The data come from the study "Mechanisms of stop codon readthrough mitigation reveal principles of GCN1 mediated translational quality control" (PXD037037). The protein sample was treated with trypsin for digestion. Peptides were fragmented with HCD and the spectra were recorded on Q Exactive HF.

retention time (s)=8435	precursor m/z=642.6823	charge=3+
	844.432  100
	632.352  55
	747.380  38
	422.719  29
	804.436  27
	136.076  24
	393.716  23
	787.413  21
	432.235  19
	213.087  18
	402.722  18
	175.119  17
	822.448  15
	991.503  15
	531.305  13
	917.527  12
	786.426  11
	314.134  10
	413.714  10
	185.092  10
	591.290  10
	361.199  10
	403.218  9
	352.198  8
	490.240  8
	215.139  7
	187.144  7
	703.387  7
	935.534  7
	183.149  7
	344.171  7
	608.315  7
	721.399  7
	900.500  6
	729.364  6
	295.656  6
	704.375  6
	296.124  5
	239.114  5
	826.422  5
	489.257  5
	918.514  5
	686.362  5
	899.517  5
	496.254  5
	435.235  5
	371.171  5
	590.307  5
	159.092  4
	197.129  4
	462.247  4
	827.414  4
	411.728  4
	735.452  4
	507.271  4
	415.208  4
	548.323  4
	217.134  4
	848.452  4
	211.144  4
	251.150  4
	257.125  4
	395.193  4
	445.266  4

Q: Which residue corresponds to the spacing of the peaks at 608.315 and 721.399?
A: The peaks are 113.084 apart, matching leucine or isoleucine (L/I) with residue mass 113.084.

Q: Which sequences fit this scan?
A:
#1 QQLHTLTIFPDTVAWR, 99%

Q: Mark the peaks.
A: 175.119 y1; 361.199 y2; 432.235 y3; 531.305 y4; 632.352 y5; 747.380 y6; 844.432 y7; 422.719 y7++; 991.503 y8; 496.254 y8++; 257.125 b2; 507.271 b4; 608.315 b5; 721.399 b6; 822.448 b7; 411.728 b7++; 935.534 b8; 344.171 y2-NH3; 415.208 y3-NH3; 729.364 y6-H2O; 826.422 y7-H2O; 827.414 y7-NH3; 413.714 y7-H2O++; 239.114 b2-H2O; 352.198 b3-H2O; 489.257 b4-H2O; 490.240 b4-NH3; 590.307 b5-H2O; 591.290 b5-NH3; 295.656 b5-H2O++; 703.387 b6-H2O; 704.375 b6-NH3; 804.436 b7-H2O; 402.722 b7-H2O++; 403.218 b7-NH3++; 917.527 b8-H2O; 918.514 b8-NH3; 185.092 PD-CO internal; 187.144 TL-CO internal; 197.129 TL-H2O internal; 213.087 PD internal; 215.139 TL internal; 251.150 LH internal; 296.124 PDT-H2O internal; 314.134 PDT internal; 159.092 imm(W)

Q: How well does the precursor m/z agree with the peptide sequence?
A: By calculation the m/z is 642.6793, which means an error of +4.7 ppm.

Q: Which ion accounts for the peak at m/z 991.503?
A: m/z 991.503 corresponds to y8, i.e. the last 8 residues (FPDTVAWR), charge 1+.